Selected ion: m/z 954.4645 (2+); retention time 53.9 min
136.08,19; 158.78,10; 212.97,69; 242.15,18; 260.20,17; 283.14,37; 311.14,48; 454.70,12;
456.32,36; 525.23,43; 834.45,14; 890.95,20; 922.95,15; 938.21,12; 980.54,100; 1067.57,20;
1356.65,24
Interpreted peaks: y2 (260.20), y4 (456.32), y9 (980.54), y10 (1067.57), y12 (1356.65), b2 (311.14), a2 (283.14), internal LQ (242.15), internal PPQSD (525.23), imm(Y) (136.08)
Candidate peptides:
1) FYLQDC[Propionamide]SPPQSDPVLK, probability 90%
Molecular formula: C86H130N20O27S
Precursor mass error: +0.5 ppm
Explained intensity: 70%
Cleavages seen: 6 of 15
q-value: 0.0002
Protein match: Glyoxalase domain-containing protein 4 (GLOD4, A0AAF6DM94)
Position in protein: 125-140
Organism: Bos taurus
Precursor neutral mass: 1906.914 Da
Order not fixed by the main ion series: F1-Y2, L3-Q4, D5-C6, P8-D12, P13-V14, L15-K16

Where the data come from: Species of origin: Bos taurus. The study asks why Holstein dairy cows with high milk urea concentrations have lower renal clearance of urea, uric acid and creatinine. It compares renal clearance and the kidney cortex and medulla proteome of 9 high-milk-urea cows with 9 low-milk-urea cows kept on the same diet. The digesting enzyme was trypsin. What were the spectra measured on? Q Exactive HF.